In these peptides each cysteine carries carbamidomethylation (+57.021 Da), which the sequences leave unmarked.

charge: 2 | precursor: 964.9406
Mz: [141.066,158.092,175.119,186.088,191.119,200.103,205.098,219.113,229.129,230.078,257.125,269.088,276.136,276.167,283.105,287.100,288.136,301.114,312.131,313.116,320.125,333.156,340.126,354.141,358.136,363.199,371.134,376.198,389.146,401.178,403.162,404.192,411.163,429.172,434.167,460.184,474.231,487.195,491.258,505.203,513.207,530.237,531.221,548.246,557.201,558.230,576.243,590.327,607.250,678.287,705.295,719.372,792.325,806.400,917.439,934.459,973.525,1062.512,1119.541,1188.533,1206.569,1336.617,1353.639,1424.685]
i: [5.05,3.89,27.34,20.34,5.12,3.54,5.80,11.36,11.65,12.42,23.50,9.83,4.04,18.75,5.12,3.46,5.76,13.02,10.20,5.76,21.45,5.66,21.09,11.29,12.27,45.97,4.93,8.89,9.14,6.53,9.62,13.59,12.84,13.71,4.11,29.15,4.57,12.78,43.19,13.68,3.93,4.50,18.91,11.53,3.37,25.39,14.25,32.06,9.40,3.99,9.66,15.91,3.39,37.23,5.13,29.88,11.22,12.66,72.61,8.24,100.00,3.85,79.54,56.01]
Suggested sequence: FGDGGAAFSGQQSEVQSTR [99%]
Modified residues: none
Formula: C80H121N25O31
Monoisotopic mass: 1927.8660 Da
Matched intensity: 76%
Taxon: Sordaria macrospora
Annotation:
175.119: y1
276.167: y2
363.199: y3
491.258: y4
590.327: y5
719.372: y6
806.400: y7
934.459: y8
1062.512: y9
1119.541: y10
1206.569: y11
1353.639: y12
1424.685: y13
205.098: b2
320.125: b3
434.167: b5
505.203: b6
576.243: b7
158.092: y1-NH3
474.231: y4-NH3
917.439: y8-NH3
1336.617: y12-NH3
487.195: b6-H2O
558.230: b7-H2O
705.295: b8-H2O
792.325: b9-H2O
548.246: a7
186.088: internal-GQ
191.119: internal-AF-CO
200.103: internal-GAA
219.113: internal-AF
229.129: internal-QQ-CO
230.078: internal-GDG
257.125: internal-QQ
287.100: internal-GDGG
301.114: internal-DGGA
401.178: internal-SGQQ

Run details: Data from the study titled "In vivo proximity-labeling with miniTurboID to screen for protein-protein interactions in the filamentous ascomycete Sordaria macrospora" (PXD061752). The sample derives from Sordaria macrospora. Proximity labeling (BioID) with a smaller miniTurboID biotin ligase was tested in the filamentous fungus Sordaria macrospora, using the STRIPAK interactor SCI1 as bait. Strains expressing SCI1-TurboID, SCI1-miniTurboID (complementing a sci1 deletion) or free TurboID (control) were grown in three biological replicates, and biotinylated proteins were enriched and identified by label-free LC-MS. Experimental condition: material: mycelium, biotin affinity-enriched proteins; medium: Biomalt maize medium. Proteins were cut into peptides with trypsin. Which instrument? Q Exactive HF. Multiply charged fragments may be listed at their singly charged m/z, since the data were charge-deconvoluted.